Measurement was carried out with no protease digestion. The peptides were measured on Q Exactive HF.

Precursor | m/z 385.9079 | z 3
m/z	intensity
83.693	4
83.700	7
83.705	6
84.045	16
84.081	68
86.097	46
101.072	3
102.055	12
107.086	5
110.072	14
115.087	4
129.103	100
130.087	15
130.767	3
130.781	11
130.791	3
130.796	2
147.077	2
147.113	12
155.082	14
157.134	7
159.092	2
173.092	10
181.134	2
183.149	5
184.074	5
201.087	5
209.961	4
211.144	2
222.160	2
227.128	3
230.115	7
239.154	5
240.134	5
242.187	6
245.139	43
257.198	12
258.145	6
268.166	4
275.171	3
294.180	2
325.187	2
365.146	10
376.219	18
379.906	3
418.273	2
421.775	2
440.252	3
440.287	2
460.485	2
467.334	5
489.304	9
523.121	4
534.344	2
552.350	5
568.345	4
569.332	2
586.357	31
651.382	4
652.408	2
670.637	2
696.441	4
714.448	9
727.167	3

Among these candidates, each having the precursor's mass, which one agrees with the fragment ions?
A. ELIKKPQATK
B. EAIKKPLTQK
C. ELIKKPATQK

B
Count the b and y ions that match: 1 for A, 8 for B and 3 for C.

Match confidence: 0.99
Assigned peaks:
| m/z | ion |
|---|---|
| 84.045 | immonium E-H2O |
| 84.081 | immonium K-NH3 |
| 86.097 | immonium L/I |
| 101.072 | immonium Q |
| 102.055 | a1 |
| 129.103 | y1-H2O |
| 130.087 | y1-NH3 |
| 147.113 | y1 |
| 173.092 | a2 |
| 201.087 | b2 |
| 258.145 | y2-NH3 |
| 275.171 | y2 |
| 376.219 | y3 |
| 379.906 | parent-H2O+++ |
| 421.775 | y7++ |
| 440.252 | PLTQ internal |
| 440.287 | KPLT internal |
| 467.334 | IKKP internal |
| 489.304 | y4 |
| 552.350 | b5-H2O |
| 568.345 | y5-H2O |
| 569.332 | y5-NH3 |
| 586.357 | y5 |
| 696.441 | y6-H2O |
| 714.448 | y6 |